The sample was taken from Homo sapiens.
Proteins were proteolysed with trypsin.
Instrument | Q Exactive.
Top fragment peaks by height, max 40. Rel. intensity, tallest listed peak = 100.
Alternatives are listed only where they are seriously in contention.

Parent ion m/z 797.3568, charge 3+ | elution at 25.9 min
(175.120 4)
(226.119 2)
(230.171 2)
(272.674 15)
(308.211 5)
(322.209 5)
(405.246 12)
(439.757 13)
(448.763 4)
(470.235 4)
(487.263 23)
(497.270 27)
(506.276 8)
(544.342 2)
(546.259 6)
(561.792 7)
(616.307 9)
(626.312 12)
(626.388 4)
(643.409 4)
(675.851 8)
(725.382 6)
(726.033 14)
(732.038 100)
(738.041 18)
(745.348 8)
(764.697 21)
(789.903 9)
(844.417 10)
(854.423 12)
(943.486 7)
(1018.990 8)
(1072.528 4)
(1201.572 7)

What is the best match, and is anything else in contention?
(tmt)-ASRVPS(ph)S(ph)DEEVVEEPQSR
Match confidence: 99%

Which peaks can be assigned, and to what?
175.120 (y(1)), 230.171 (tag ion), 272.674 (b(3)++), 322.209 (b(4)++), 405.246 (b(6)-H3PO4++), 470.235 (y(4)-NH3), 487.263 (y(4)), 544.342 (b(3)), 546.259 (b(8)-H3PO4++), 616.307 (y(5)), 626.388 (b(4)-NH3), 643.409 (b(4)), 745.348 (y(6)), 764.697 (p-H3PO4+++), 844.417 (y(7)), 943.486 (y(8)), 1072.528 (y(9)), 1201.572 (y(10))

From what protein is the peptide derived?
182 kDa tankyrase-1-binding protein (TNKS1BP1, Q9C0C2), residues 1615 to 1632.

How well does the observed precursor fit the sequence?
We calculate m/z 797.3540, so the error is +3.5 ppm.

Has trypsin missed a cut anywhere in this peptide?
The sequence shows 1: after R3.